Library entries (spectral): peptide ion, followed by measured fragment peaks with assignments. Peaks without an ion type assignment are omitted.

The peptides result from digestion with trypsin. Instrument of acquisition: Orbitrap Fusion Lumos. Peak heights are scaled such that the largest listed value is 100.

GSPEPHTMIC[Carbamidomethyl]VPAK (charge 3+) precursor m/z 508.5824
[1379.677, 40%] = y12
[1361.666, 35%] = y12-H2O
[1264.618, 15%] = y11-H2O
[1153.583, 100%] = y10
[1135.573, 61%] = y10-H2O
[1056.529, 36%] = y9
[1038.520, 38%] = y9-H2O
[919.473, 48%] = y8
[901.453, 11%] = y8-H2O
[818.423, 18%] = y7
[693.301, 5%] = PEPHTM internal
[687.381, 30%] = y6
[574.299, 30%] = y5
[461.216, 12%] = PEPH internal
[414.270, 10%] = y4
[315.202, 85%] = y3
[218.149, 8%] = y2
[147.113, 24%] = y1
[145.061, 30%] = b2
[133.043, 9%] = Imm-C(cam)
[130.086, 12%] = y1-NH3
[129.102, 26%] = y1-H2O
[117.066, 32%] = a2
[110.071, 20%] = Imm-H
Match probability: 99%

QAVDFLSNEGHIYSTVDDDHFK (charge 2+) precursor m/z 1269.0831
[2123.947, 21%] = y18
[1533.694, 41%] = y13
[1458.658, 16%] = y12-H2O
[1339.611, 52%] = y11
[1294.596, 24%] = b12-NH3
[1226.523, 100%] = y10
[1208.509, 23%] = y10-H2O
[1198.543, 14%] = b11
[1181.519, 49%] = b11-NH3
[1063.462, 77%] = y9
[1046.441, 12%] = y9-NH3
[1044.461, 29%] = b10-NH3
[987.447, 31%] = b9-NH3
[976.430, 29%] = y8
[875.391, 21%] = y7
[776.322, 42%] = y6
[661.294, 43%] = y5
[657.327, 13%] = b6-NH3
[656.345, 11%] = b6-H2O
[561.265, 13%] = b5
[546.270, 50%] = y4
[544.241, 58%] = b5-NH3
[543.258, 14%] = b5-H2O
[431.240, 91%] = y3
[414.199, 20%] = b4
[397.170, 98%] = b4-NH3
[396.186, 39%] = b4-H2O
[308.171, 15%] = GHI internal
[299.171, 25%] = b3
[294.181, 30%] = y2
[285.134, 51%] = HF internal
[282.144, 19%] = b3-NH3
[281.161, 11%] = b3-H2O
[263.103, 12%] = DF internal
[253.093, 17%] = DH internal
[235.107, 14%] = DF-CO internal
[215.102, 18%] = VD internal
[200.103, 39%] = b2
[182.092, 15%] = b2-H2O
[172.107, 20%] = a2
[120.080, 24%] = Imm-F
[110.071, 87%] = Imm-H
Match probability: 99%